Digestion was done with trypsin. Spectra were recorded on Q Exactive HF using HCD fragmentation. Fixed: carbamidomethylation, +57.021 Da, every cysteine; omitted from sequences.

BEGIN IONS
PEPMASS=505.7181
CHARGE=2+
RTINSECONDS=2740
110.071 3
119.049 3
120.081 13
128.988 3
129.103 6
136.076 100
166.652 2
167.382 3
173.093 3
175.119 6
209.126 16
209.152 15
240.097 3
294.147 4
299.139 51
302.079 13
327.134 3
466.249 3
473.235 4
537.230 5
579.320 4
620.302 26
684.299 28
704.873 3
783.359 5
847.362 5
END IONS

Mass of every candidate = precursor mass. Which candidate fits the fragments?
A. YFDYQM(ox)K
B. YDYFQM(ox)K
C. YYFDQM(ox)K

C, peptide YYFDQM(ox)K. The number of matched b and y ions is 2 for A, 2 for B and 5 for C.

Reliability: firm
Ions assigned: 120.081: imm. F | 129.103: y1-H2O | 136.076: imm. Y | 294.147: y2 | 299.139: a2 | 327.134: b2 | 473.235: y4-CH4SO | 537.230: y4 | 620.302: y5-CH4SO | 684.299: y5 | 783.359: y6-CH4SO | 847.362: y6